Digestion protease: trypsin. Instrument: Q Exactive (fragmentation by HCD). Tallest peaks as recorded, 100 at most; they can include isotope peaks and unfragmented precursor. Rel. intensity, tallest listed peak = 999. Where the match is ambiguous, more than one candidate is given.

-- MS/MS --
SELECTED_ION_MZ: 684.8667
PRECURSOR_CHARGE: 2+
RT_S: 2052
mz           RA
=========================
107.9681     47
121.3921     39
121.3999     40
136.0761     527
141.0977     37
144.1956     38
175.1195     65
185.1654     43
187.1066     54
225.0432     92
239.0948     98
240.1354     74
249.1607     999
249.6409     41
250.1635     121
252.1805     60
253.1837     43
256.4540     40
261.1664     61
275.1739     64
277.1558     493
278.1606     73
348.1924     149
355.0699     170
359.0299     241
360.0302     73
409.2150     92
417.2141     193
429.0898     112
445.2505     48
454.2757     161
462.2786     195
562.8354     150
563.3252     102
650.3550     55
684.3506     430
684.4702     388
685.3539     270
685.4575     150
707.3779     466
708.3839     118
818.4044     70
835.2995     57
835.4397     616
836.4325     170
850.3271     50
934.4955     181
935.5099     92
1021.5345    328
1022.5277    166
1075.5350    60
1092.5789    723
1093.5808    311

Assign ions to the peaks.
462.2786 = y4, 563.3252 = y5 +T, 650.3550 = y6 +S, 707.3779 = y7 +G, 835.4397 = y8 +Q, 934.4955 = y9 +V, 1021.5345 = y10 +S, 1092.5789 = y11 +A, 277.1558 = b2 +YI, 348.1924 = b3 +A, 261.1664 = y2-NH3, 445.2505 = y4-NH3, 818.4044 = y8-NH3, 409.2150 = y8-H2O++, 1075.5350 = y11-NH3, 417.2141 = b4-H2O, 249.1607 = a2, 187.1066 = SV internal, 136.0761 = Imm-Y, 250.1635 = a2 isotope, 278.1606 = b2 isotope, 708.3839 = y7 isotope, 1093.5808 = y11 isotope

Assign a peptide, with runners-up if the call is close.
1. YIASVQGSTPSPR(+6.02) [0.99]